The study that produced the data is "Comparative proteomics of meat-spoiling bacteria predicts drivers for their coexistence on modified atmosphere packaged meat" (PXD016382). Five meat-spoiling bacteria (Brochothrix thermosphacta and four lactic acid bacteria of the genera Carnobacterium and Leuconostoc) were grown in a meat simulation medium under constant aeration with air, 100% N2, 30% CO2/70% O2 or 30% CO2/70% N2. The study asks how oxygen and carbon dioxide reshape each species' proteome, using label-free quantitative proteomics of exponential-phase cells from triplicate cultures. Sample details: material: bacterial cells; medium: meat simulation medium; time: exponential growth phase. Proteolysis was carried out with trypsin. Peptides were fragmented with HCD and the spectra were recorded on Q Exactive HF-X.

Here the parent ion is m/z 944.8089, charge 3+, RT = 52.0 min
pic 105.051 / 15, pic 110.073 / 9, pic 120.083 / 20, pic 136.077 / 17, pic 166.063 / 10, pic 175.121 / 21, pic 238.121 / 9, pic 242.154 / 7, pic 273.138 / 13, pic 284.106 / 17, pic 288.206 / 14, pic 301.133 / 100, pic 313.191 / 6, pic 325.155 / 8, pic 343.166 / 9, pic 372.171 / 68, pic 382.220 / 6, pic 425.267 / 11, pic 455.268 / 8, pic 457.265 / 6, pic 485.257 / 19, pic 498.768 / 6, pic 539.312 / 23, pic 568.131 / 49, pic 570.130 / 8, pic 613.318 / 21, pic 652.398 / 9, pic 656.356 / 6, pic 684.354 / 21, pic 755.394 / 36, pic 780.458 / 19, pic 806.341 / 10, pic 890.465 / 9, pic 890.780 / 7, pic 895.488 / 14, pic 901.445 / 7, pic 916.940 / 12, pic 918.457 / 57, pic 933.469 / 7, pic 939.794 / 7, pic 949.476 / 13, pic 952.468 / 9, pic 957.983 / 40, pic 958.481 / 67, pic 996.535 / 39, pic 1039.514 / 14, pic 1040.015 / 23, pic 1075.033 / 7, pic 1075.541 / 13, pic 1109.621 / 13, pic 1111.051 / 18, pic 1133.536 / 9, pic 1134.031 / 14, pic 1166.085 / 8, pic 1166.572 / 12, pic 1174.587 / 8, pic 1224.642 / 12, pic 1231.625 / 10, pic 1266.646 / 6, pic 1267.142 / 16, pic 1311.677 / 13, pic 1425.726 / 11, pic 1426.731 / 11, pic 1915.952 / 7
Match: YHALQAAYPSASFNSDITDQINHLR, probability 0.99
PTMs: none
Theoretical neutral mass: 2831.3627 Da
Bond coverage: 19 of 24
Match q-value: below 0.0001
From protein: Aminopeptidase P family protein (KII88_07060, A0AB35G0I1)
Location: 113-137
Taxon: Leuconostoc gelidum
Neutral mass: 2831.405 Da
Peak identities: 301.133 -> b2, 372.171 -> b3, 958.481 -> y17++ 13C, 918.457 -> b8, 957.983 -> y17++, 996.535 -> y8, 755.394 -> b7, 539.312 -> y4, 1040.015 -> y18++ 13C, 175.121 -> y1, 684.354 -> b6, 613.318 -> b5, 120.083 -> F immonium, 780.458 -> y6, 485.257 -> b4, 136.077 -> Y immonium, 1267.142 -> y23++ 13C, 288.206 -> y2, 1039.514 -> y18++, 895.488 -> y7, 1311.677 -> y11, 1109.621 -> y9, 949.476 -> y17-NH3++, 1075.541 -> y19++ 13C, 273.138 -> a2, 1224.642 -> y10, 425.267 -> y3, 1426.731 -> y12 13C, 1425.726 -> y12, 110.073 -> H immonium, 890.465 -> a8, 652.398 -> y5, 343.166 -> internal PSAS, 1174.587 -> y21++, 1075.033 -> y19++, 242.154 -> internal LQ, 313.191 -> internal ALQ, 382.220 -> y6-NH3++, 1266.646 -> y23++, 656.356 -> a6, 498.768 -> y8++, 457.265 -> a4